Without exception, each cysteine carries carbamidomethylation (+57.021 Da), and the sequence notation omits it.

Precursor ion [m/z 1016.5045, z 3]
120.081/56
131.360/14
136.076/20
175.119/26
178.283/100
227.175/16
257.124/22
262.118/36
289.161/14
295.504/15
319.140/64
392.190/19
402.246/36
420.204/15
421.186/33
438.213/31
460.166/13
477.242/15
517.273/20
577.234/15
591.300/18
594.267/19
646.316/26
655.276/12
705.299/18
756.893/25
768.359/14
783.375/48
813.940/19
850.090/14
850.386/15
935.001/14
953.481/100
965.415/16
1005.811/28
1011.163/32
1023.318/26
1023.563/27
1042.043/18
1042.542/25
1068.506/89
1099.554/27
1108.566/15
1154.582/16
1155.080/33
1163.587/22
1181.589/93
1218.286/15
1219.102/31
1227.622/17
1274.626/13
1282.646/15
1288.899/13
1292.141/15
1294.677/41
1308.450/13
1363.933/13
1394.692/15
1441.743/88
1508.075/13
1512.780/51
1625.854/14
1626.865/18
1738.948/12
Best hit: FNGFQQQDSQELLAFLLDGLHEDLNR (near certain)
PTMs: none; Error: +4.3 ppm; Intensity explained: 69%; Protein: Ubiquitin carboxyl-terminal hydrolase 32 (USP32, Q8NFA0); Location: 818-843; Species: Homo sapiens
Annotation:
  120.081 imm. F
  175.119 y1
  227.175 internal LL
  257.124 internal QQ
  262.118 b2
  289.161 y2
  319.140 b3
  392.190 y6 2+
  402.246 y3
  460.166 internal DSQE
  477.242 y8 2+
  517.273 y4
  591.300 y10 2+
  594.267 b5
  646.316 y5
  705.299 b6-NH3
  756.893 y13 2+
  783.375 y6
  850.386 b7
  953.481 y8
  965.415 b8
  1042.043 y18 2+
  1042.542 y18 2+ isotope
  1068.506 y9
  1099.554 y19 2+
  1154.582 y20-H2O 2+
  1155.080 y20-NH3 2+
  1163.587 y20 2+
  1181.589 y10
  1219.102 y21-NH3 2+
  1227.622 y21 2+
  1282.646 y22-H2O 2+
  1294.677 y11
  1441.743 y12
  1512.780 y13
  1625.854 y14
  1626.865 y14 isotope
  1738.948 y15

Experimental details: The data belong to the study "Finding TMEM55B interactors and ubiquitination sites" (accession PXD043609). The sample was obtained from Homo sapiens. The sample: strain: U2OS; material: cells; genotype: overexpression of TMEM55B-GFP; extract: GFP immunoprecipitation, gel bands. The digest was prepared with trypsin. Instrument and fragmentation method: Orbitrap Fusion Lumos, HCD.